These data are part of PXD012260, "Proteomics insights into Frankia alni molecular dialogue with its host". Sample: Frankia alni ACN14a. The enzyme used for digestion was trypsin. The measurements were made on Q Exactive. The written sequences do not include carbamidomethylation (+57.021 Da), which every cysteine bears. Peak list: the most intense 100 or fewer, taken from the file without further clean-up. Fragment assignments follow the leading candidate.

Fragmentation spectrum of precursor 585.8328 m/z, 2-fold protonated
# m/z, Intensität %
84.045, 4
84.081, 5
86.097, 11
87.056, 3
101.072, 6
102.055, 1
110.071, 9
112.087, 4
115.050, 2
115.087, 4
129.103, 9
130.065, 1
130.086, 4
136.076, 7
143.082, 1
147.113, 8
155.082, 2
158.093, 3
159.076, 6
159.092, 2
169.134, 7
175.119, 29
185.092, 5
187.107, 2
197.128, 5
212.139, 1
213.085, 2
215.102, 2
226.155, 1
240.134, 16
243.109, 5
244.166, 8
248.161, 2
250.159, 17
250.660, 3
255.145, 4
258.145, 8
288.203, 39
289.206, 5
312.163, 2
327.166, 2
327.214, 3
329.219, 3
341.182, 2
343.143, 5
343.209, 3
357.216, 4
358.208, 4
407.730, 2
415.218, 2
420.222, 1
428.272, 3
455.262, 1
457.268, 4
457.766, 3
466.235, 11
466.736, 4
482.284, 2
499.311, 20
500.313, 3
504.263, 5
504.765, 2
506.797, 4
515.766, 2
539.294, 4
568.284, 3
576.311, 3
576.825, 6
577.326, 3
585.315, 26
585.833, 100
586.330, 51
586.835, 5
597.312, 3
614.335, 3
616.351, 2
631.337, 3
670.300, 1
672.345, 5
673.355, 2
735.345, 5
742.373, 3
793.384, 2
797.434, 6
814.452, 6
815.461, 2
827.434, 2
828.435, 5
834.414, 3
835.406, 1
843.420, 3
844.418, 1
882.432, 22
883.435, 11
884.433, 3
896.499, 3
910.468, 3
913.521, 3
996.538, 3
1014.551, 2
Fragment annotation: 175.12 = y1+, 428.27 = y3+, 499.31 = y4+, 614.34 = y5+, 814.45 = y7+, 407.73 = y7++, 913.52 = y8+, 457.27 = y8++, 506.80 = y9++, 159.08 = b2+, 258.15 = b3+, 357.22 = b4+, 996.54 = b10+, 158.09 = y1-NH3+, 482.28 = y4-NH3+, 597.31 = y5-NH3+, 797.43 = y7-NH3+, 896.50 = y8-NH3+, 240.13 = b3-H2O+, 329.22 = a4+, 576.83 = precursor-H2O++, 585.83 = precursor++, 415.22 = VSLD internal, 86.10 = L/I immonium, 112.09 = R-NH3 immonium, 457.77 = y8++ iso1, 500.31 = y4+ iso1, 577.33 = precursor-H2O++ iso1, 586.33 = precursor++ iso1, 586.84 = precursor++ iso2, 815.46 = y7+ iso1
Best hit: ASVVSLDAPRR
ID confidence: 99%
Modified residues: none
Molecular formula: C49H87N17O16
Precursor error: -0.5 ppm
Intensity explained: 48%
Bonds covered: 7 of 10
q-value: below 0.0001
Protein: Probable allantoicase (alc, Q0RQQ6)
Residues: 438-448
Organism: Frankia alni
Order not fixed by the main ion series: A1-S2, S5-L6, P9-R10